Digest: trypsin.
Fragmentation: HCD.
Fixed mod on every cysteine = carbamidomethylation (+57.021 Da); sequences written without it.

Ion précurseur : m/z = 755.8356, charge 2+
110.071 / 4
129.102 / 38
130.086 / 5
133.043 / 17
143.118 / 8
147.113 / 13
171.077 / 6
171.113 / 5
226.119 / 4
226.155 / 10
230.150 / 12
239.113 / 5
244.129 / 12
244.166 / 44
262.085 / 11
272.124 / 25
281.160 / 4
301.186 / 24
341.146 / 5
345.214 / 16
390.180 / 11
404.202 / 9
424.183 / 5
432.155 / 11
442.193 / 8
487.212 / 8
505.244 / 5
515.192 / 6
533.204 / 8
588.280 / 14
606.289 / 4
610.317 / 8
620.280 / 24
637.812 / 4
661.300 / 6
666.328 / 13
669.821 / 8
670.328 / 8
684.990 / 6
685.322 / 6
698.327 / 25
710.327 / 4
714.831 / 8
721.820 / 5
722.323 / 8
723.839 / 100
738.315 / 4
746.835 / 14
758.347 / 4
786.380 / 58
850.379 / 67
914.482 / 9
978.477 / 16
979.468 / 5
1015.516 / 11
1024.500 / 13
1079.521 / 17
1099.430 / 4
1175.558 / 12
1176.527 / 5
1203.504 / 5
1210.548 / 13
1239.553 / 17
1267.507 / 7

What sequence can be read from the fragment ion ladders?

Precursor record: m/z 755.8356 | charge 2+ | neutral mass 1509.657 Da.

y-ion series, C-terminus onward, starting at 19.018 (water plus a proton):
y1 147.113: +128.095 = K
y2 244.166: +97.053 = P
y3 404.202: +160.036 = C(+57.02)
y4 505.244: +101.042 = T
y5 606.289: +101.045 = T
y7 850.379: +244.090 = a gap that could be M(+15.99) + P
y8 978.477: +128.098 = K
y9 1079.521: +101.044 = T
y10 1239.553: +160.032 = C(+57.02)
Remainder from the last y ion to MH+: 271.11 = a gap that could be D + R

Beginning at a proton (1.007), read the b ions from the N-terminus:
b? 272.124: +271.117 = a gap that could be D + R
b? 432.155: +160.031 = C(+57.02)
b? 533.204: +101.049 = T
b? 661.300: +128.096 = K
b? 758.347: +97.047 = P
b? 1267.507: +509.160 = residues not identified by this step
MH+ - H2O - last b ion: 225.15 = a gap that could be K + P

Between the cleavages of b 758.347 and y 606.289, by the precursor mass: 147.04 = M(+15.99)

The steps fix (271.117 Da)CTKPM(+15.99)TTCPK, where a mass stands for residues that they leave open.

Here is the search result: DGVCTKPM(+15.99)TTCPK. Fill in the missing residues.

DGV accounts for the 271.117 gap (calc. 271.117).
Peptide mass: 1509.663 Da (calculated).

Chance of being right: 99%
Assigned peaks: y_1 +K (147.11); y_2 +P (244.17); y_3 +C (404.20); y_4 +T (505.24); y_5 +T (606.29); y_7 +PM(+15.99) (850.38); y_8 +K (978.48); y_9 +T (1079.52); y_10 +C (1239.55); y_10 2+ (620.28); y_11 2+ +V (669.82); y_12 2+ +G (698.33); b_3 +DGV (272.12); b_4 +C (432.16); b_5 +T (533.20); b_6 +K (661.30); b_7 +P (758.35); b_11 (1267.51); y_1-H2O (129.10); y_1-NH3 (130.09); y_2-H2O (226.16); y_5-H2O (588.28); y_7-CH4SO (786.38); y_8-CH4SO (914.48); y_10-CH4SO (1175.56); y_11-CH4SO 2+ (637.81); y_12-CH4SO 2+ (666.33); b_5-H2O (515.19); a_3 (244.13); precursor-CH4SO 2+ (723.84); precursor-H2O 2+ (746.84); internal TK (230.15); internal CT (262.09); internal CTK (390.18); immonium C(cam) (133.04); y_11 2+ iso1 (670.33)